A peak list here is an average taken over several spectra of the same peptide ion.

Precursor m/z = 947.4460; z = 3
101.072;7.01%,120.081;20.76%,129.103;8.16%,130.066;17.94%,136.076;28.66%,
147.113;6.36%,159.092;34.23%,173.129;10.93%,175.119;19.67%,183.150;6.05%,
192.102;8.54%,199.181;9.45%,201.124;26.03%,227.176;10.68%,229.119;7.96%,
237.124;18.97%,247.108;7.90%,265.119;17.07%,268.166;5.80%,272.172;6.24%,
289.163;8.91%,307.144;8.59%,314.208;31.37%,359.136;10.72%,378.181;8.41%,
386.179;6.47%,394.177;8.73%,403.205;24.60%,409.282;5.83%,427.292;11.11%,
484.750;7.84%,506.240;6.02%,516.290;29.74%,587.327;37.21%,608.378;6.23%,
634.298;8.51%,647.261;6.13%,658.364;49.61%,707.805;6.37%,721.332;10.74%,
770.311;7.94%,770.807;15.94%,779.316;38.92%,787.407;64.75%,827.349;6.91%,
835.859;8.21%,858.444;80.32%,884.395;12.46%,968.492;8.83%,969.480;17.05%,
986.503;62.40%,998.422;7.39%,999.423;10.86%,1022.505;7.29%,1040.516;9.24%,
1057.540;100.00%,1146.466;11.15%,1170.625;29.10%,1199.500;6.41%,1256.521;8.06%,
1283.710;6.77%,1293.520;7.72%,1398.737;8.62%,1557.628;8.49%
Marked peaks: 101.072 immonium Q, 120.081 immonium F, 136.076 immonium Y, 159.092 immonium W, 175.119 y1, 199.181 internal LL-CO, 201.124 internal DL-CO, 227.176 internal LL, 229.119 internal DL, 237.124 a2, 247.108 b2-H2O, 265.119 b2, 289.163 y2, 359.136 internal GWD, 386.179 y3-NH3, 394.177 b3-H2O, 403.205 y3, 484.750 y9-H2O^2, 516.290 y4, 587.327 y5, 658.364 y6, 770.311 b13-H2O^2, 770.807 b13-NH3^2, 779.316 b13^2, 787.407 y7, 827.349 b14-NH3^2, 835.859 b14^2, 858.444 y8, 968.492 y9-H2O, 969.480 y9-NH3, 986.503 y9, 998.422 b8, 1040.516 y10-NH3, 1057.540 y10, 1170.625 y11, 1199.500 b10, 1256.521 b11, 1283.710 y12, 1398.737 y13, 1557.628 b13
Top hit: YTFNNKDDSNGWDLLAQAEAALNNR
Probability: 99%
Calculated mass: 2839.3161 Da | Explained intensity: 80% | Bonds covered: 17 of 24 | Organism: Escherichia coli | Stretches of unproven order: Y1-T2, F3-D8, S9-N10

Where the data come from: Sample species: Escherichia coli. The spectra were recorded with HCD fragmentation.